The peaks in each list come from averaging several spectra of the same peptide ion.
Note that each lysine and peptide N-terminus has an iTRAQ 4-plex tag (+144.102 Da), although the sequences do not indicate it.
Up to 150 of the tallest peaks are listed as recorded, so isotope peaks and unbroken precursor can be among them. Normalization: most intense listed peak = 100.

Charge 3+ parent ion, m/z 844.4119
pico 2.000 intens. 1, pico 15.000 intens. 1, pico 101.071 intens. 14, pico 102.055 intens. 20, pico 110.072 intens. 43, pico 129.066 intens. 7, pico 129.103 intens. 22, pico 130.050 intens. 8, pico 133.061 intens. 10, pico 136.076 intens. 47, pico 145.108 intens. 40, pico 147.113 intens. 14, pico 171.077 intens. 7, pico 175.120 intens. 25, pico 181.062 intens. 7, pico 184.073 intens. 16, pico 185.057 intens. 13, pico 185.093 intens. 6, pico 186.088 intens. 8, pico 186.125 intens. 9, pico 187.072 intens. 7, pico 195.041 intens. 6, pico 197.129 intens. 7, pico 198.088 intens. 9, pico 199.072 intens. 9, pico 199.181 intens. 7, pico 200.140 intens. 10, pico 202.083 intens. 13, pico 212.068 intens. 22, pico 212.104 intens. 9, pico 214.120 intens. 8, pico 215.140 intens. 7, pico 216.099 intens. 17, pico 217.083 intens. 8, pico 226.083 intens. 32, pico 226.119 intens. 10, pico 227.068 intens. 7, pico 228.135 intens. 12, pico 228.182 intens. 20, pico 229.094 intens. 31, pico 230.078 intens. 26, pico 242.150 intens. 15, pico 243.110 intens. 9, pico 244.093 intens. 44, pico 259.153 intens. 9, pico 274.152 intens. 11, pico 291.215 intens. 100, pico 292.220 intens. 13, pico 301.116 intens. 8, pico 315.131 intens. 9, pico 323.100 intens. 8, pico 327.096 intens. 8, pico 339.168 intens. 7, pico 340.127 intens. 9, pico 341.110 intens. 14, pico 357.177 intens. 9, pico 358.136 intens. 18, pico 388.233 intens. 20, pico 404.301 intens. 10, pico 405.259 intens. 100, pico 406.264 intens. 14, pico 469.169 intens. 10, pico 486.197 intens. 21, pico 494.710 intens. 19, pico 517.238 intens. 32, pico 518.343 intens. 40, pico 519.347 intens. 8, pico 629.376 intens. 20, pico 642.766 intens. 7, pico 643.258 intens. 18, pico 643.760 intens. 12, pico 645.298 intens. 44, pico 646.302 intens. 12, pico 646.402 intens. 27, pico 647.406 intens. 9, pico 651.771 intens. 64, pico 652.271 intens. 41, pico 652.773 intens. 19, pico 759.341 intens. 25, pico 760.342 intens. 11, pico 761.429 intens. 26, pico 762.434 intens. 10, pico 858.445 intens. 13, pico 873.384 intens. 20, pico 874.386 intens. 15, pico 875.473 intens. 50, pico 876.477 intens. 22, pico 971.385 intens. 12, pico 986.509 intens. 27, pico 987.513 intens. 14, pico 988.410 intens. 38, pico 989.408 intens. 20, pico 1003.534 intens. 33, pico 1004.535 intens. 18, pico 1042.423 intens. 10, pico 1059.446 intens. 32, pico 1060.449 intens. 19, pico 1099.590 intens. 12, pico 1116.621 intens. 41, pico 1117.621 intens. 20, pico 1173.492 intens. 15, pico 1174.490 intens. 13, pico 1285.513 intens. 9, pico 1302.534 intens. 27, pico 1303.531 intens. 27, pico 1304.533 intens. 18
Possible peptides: {"ENEQNNDANEILQNDQINK": "99%"}
Modified residues: only the fixed ones; Backbone bonds with an ion: 17 of 18; Residues whose order the peaks leave open: N2-E3
Fragment annotation: Imm-Q = 101.07, Imm-E = 102.06, cleaved tag = 145.11, internal AN = 186.09, internal DA = 187.07, internal IN-CO = 200.14, internal ND-CO = 202.08, internal NE-CO = 216.10, internal NE-H2O = 226.08, internal IN = 228.14, internal NN = 229.09, internal ND = 230.08, internal LQ = 242.15, internal QN = 243.11, internal NE = 244.09, b1 = 274.15, y1 = 291.22, y1 isotope = 292.22, internal NDA = 301.12, internal ANE = 315.13, internal NEI-H2O = 339.17, internal NEI = 357.18, internal QND = 358.14, y2-NH3 = 388.23, y2 = 405.26, y2 isotope = 406.26, internal NEQN = 486.20, b3 = 517.24, y3 = 518.34, y3 isotope = 519.35, y4-NH3 = 629.38, b4 = 645.30, b4 isotope = 646.30, y4 = 646.40, y4 isotope = 647.41, b5 = 759.34, b5 isotope = 760.34, y5 = 761.43, y5 isotope = 762.43, y6-NH3 = 858.45, b6 = 873.38, b6 isotope = 874.39, y6 = 875.47, y6 isotope = 876.48, b7-NH3 = 971.39, y7-NH3 = 986.51, y7-NH3 isotope = 987.51, b7 = 988.41, b7 isotope = 989.41, y7 = 1003.53, y7 isotope = 1004.54, b8-NH3 = 1042.42, b8 = 1059.45, b8 isotope = 1060.45, y8-NH3 = 1099.59, y8 = 1116.62, y8 isotope = 1117.62, b9 = 1173.49, b9 isotope = 1174.49, b10-NH3 = 1285.51, b10 = 1302.53, b10 isotope = 1303.53, b10 2nd isotope = 1304.53

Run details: Taxon: Plasmodium falciparum. Fragmented by HCD.